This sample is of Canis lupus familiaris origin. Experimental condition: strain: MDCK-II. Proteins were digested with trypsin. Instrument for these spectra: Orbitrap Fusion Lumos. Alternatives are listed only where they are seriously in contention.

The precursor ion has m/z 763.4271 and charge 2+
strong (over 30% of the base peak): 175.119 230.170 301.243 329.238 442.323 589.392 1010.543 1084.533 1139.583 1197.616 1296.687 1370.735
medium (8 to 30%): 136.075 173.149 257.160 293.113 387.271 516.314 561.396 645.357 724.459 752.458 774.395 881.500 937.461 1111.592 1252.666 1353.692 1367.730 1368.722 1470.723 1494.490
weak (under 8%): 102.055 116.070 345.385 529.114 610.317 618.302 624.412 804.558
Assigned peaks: 230.17 (tag ion), 1197.62 (y9), 1139.58 (b7), 329.24 (b1), 589.39 (b3), 175.12 (y1), 301.24 (a1), 1084.53 (y8), 1010.54 (b6), 442.32 (b2), 881.50 (b5), 516.31 (y4), 752.46 (b4), 645.36 (y5), 937.46 (y7), 1252.67 (b8), 1111.59 (a7), 387.27 (y3), 257.16 (y2-NH3), 561.40 (a3), 774.40 (y6), 724.46 (a4), 293.11 (internal YE), 136.08 (immonium Y), 102.06 (immonium E)
Call: [TMT6plex]-VLFYEEELVR, 99%
Mods: a TMT 6/10/11-plex tag on the N-terminus | Formula: C69[13C]4H113N14[15N]O20 | Calculated mass: 1524.8391 Da | Error: +0.4 ppm | Matched intensity: 77% | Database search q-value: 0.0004 | Organism: Canis lupus | Order not shown by the fragments: none